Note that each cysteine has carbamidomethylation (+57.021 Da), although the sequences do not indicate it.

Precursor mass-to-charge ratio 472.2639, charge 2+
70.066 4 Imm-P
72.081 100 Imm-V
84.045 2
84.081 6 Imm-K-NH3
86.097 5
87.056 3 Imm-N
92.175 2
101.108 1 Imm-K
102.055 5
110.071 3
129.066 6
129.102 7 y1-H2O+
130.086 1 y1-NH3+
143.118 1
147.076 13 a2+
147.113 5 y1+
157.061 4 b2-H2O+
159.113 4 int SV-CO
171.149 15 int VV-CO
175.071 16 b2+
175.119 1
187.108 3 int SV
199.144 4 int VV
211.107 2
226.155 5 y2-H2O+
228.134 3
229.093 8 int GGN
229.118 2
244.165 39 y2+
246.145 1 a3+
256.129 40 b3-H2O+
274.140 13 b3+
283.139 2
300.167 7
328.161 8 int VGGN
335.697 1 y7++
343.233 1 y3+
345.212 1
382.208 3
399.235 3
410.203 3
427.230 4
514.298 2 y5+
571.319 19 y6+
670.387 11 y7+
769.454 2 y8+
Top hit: SSVVGGNVPK
Estimated confidence: 99%
PTMs: none
Chemical formula: C40H70N12O14
Bond coverage: 7 of 9
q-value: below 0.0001
Protein match: Elongation factor G (fusA, B6ENH1)
Location: 523-532
Observed mass: 942.513 Da
Order taken from the database: G6-N7

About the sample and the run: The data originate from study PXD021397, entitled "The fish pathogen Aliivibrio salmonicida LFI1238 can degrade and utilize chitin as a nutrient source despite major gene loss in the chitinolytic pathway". Source species: Aliivibrio salmonicida LFI1238. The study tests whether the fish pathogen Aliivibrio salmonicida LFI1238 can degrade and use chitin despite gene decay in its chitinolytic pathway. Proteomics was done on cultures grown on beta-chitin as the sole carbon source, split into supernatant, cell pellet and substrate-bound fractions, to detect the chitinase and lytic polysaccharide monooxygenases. The sample: strain: LFI1238; medium: minimal medium with 1% beta-chitin as sole carbon source; time: mid-exponential phase. Peptides were generated by digestion with trypsin. Run on Q Exactive, fragmented with HCD.